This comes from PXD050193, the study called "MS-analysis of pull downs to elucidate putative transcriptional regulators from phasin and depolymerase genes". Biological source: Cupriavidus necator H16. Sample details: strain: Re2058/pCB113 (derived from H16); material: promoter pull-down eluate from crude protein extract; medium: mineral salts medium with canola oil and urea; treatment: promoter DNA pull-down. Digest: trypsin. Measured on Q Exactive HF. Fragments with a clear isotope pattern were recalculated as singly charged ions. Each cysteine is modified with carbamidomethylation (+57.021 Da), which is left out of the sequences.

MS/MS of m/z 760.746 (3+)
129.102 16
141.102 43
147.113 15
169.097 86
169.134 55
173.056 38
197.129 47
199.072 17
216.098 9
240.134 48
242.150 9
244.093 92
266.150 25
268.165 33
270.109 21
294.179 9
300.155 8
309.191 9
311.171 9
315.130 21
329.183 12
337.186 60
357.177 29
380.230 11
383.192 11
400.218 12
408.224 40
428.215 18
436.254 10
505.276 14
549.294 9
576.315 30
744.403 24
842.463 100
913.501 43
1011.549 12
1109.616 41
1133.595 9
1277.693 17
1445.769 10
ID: DGALAPAAPAPAPAPVAPPVVSSEK, probability 0.90
Modified residues: none; Formula: C103H166N26O32; Calculated mass: 2279.2161 Da; Share of listed intensity explained: 62%; Bond coverage: 9 of 24; Taxon: Cupriavidus necator; Order taken from the database: D1-G2, P6-A14, P15-V16, P18-V20, V21-E24
Annotated peaks: 147.11 = y1; 549.29 = y5; 842.46 = y8; 913.50 = y9; 1109.62 = y11; 173.06 = b2; 244.09 = b3; 357.18 = b4; 428.22 = b5; 129.10 = y1-H2O; 216.10 = a3; 329.18 = a4; 400.22 = a5; 240.13 = internal APA; 242.15 = internal GAL; 266.15 = internal PAP; 268.17 = internal APV; 294.18 = internal PPV; 311.17 = internal APAA; 337.19 = internal PAAP; 408.22 = internal PAAPA; 436.25 = internal PAPVA; 505.28 = internal PAAPAP